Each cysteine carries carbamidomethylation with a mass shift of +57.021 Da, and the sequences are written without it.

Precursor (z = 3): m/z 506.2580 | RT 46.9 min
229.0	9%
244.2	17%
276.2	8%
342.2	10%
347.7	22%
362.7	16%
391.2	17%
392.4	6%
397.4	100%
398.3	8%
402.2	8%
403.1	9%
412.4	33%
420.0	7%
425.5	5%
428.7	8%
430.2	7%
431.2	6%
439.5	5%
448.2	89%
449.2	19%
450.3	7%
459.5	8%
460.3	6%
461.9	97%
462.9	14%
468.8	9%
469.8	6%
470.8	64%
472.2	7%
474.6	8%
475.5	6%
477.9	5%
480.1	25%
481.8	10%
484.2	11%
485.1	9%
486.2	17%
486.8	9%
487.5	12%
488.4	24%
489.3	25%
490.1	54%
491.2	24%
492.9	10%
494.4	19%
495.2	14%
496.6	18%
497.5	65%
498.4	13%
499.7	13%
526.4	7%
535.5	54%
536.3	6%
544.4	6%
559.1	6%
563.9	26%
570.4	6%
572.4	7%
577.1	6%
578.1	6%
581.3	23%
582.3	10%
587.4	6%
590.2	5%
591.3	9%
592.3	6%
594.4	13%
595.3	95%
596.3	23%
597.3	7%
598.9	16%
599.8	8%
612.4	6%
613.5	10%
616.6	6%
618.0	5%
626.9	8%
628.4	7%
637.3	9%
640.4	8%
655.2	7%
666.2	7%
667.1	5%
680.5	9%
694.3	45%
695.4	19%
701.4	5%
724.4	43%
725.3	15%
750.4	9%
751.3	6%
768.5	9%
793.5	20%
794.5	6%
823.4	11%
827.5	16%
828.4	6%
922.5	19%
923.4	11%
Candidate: HAEGSVLVEFGDTR
Match confidence: very strong, 99%
Modified residues: none
Molecular formula: C65H101N19O23
Theoretical neutral mass: 1515.7318 Da
Error: +13.4 ppm
Explained intensity: 49%
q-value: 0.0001
Residues the ladder does not order: H1-V6, T13-R14
Fragment ions:
- 276.2: y2
- 347.7: b7 2+
- 362.7: y6 2+
- 391.2: y3
- 392.4: y3 M+1
- 397.4: b8 2+
- 412.4: y7 2+
- 448.2: y4
- 449.2: y4 M+1
- 461.9: b9 2+
- 468.8: y8 2+
- 535.5: b10 2+
- 563.9: b11 2+
- 581.3: b6
- 582.3: b6 M+1
- 595.3: y5
- 596.3: y5 M+1
- 694.3: b7
- 695.4: b7 M+1
- 724.4: y6
- 725.3: y6 M+1
- 793.5: b8
- 794.5: b8 M+1
- 823.4: y7
- 922.5: b9
- 923.4: b9 M+1

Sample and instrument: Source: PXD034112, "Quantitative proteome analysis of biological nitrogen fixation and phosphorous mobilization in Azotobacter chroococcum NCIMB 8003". Sample conditions: organism: Azotobacter chroococcum; strain: NCIMB 8003; material: cells. enzyme=trypsin. The spectra come from Orbitrap Fusion, and fragmentation was by CID. The fragment scans are low resolution (about ±0.5 m/z).